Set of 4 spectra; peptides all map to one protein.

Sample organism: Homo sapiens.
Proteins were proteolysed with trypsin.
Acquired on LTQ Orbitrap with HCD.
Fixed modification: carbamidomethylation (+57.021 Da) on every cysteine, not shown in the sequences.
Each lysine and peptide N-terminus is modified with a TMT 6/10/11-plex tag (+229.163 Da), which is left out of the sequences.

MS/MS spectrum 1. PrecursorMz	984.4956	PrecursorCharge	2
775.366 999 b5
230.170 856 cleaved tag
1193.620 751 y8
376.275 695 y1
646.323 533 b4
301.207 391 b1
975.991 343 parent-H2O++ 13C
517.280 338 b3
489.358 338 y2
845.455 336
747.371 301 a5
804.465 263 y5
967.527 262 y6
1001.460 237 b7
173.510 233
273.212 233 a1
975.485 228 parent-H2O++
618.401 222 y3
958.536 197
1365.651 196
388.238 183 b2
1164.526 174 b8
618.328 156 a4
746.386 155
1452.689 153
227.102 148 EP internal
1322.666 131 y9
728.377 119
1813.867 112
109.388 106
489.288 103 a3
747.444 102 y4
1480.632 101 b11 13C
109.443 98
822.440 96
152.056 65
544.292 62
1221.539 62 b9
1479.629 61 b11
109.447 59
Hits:
* ASEEEPEYGEEIK | 99%

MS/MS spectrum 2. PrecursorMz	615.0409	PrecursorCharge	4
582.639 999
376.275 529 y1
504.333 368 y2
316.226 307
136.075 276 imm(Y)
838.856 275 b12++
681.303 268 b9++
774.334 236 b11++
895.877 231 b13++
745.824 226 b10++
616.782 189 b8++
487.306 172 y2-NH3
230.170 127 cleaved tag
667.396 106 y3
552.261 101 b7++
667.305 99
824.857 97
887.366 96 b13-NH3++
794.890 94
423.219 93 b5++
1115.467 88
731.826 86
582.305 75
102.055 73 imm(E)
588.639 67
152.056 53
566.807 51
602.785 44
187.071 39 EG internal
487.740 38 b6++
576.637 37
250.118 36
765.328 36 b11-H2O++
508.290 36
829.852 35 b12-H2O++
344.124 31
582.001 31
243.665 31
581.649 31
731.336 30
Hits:
* SQREDEEEEEGENYQK | 99%

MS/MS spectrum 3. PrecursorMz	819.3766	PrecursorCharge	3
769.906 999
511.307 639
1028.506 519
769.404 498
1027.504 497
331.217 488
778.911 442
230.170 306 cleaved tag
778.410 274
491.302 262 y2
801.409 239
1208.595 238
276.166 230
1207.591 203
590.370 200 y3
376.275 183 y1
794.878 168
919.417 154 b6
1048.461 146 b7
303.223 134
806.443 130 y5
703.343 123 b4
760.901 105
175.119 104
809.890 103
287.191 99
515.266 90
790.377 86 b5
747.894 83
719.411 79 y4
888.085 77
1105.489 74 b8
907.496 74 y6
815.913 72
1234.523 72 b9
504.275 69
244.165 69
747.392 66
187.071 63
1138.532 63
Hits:
* SQEESEEGEEDATSEVDK | 99%

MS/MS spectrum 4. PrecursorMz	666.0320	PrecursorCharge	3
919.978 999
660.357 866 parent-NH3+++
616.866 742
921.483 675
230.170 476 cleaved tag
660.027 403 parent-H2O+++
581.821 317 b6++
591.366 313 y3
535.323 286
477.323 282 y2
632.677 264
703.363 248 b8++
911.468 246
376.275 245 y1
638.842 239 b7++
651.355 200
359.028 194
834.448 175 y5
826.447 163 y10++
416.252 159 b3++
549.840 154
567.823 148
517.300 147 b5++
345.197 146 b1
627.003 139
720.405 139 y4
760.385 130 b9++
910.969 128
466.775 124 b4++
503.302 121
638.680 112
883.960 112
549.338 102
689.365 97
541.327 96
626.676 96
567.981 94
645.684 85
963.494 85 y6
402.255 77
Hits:
* DKETTENENTK | 99%

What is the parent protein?
Secretogranin-1 (CHGB, P05060).

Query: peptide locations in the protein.
DKETTENENTK (70-80), SQREDEEEEEGENYQK (160-175), SQEESEEGEEDATSEVDK (259-276), ASEEEPEYGEEIK (334-346).

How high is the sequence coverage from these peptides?
58 of 677 residues (9%).